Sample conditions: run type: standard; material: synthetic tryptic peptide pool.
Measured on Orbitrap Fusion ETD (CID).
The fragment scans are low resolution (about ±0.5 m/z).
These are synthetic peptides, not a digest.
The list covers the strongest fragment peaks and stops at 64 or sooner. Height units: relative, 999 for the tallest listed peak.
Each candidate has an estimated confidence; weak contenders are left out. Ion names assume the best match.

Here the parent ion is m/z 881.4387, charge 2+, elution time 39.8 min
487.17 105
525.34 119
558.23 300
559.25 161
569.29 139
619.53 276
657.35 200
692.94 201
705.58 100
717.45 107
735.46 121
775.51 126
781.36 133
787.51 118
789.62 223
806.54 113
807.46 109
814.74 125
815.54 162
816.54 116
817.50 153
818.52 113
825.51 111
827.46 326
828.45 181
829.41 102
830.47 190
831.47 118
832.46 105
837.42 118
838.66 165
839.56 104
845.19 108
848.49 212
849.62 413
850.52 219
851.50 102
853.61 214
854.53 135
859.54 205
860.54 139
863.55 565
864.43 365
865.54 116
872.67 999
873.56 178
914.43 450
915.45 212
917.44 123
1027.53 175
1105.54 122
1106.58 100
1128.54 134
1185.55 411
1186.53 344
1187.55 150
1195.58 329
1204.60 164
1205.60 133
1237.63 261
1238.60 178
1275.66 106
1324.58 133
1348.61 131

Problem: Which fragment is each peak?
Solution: 487.17 [y4], 558.23 [y5], 657.35 [y6], 717.45 [b7-H2O], 735.46 [b7], 789.62 [y15++], 827.46 [y8], 828.45 [y8 13C], 830.47 [b8-H2O], 848.49 [b8], 872.67 [precursor-H2O++], 914.43 [y9], 915.45 [y9 13C], 917.44 [b9-H2O], 1027.53 [y10], 1105.54 [b11], 1106.58 [b11 13C], 1128.54 [y11], 1185.55 [y12], 1186.53 [y12 13C], 1204.60 [b12], 1205.60 [b12 13C], 1275.66 [b13], 1348.61 [y13]

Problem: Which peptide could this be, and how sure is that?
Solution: LAQTYGTLSGLVASHED
Reliability: 0.99